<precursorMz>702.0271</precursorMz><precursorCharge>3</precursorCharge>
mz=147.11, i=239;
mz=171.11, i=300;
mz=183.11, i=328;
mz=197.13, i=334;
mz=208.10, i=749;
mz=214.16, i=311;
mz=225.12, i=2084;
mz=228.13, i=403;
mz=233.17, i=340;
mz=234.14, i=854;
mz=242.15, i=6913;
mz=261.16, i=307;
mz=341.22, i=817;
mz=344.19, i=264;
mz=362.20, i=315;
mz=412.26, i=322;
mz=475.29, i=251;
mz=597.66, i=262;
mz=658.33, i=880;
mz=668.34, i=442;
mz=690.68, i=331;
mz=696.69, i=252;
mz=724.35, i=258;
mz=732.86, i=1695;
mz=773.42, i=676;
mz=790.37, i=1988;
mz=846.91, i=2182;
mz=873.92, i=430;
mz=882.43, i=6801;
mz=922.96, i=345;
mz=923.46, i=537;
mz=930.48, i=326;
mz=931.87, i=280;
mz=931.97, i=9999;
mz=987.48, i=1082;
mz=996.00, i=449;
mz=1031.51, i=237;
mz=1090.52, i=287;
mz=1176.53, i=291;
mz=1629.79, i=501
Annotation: 147.11 = y1 | 234.14 = y2 | 362.20 = y3 | 475.29 = y4 | 773.42 = y7 | 668.34 = y11^2 | 732.86 = y12^2 | 790.37 = y13^2 | 846.91 = y14^2 | 882.43 = y15^2 | 931.97 = y16^2 | 996.00 = y17^2 | 242.15 = b2 | 341.22 = b3 | 412.26 = b4 | 1629.79 = b14 | 344.19 = y3-18 | 724.35 = y12-17^2 | 873.92 = y15-17^2 | 922.96 = y16-18^2 | 923.46 = y16-17^2 | 987.48 = y17-17^2 | 225.12 = b2-17 | 214.16 = a2 | 171.11 = internal VA | 228.13 = internal QV
Likeliest peptide: LQVALDENYREPSNLQSK - 0.99
Calculated monoisotopic mass: 2103.0596 Da; Precursor error: -0.1 ppm; Explained intensity: 89%; Bonds covered: 12 of 17; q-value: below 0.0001; Observed mass: 2103.059 Da; Order not shown by the fragments: N8-E11, P12-N14

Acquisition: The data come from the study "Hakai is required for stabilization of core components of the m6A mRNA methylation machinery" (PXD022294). Organism(s): Drosophila melanogaster. Protease for the digest: trypsin. Data were collected with HCD fragmentation on Q Exactive Plus.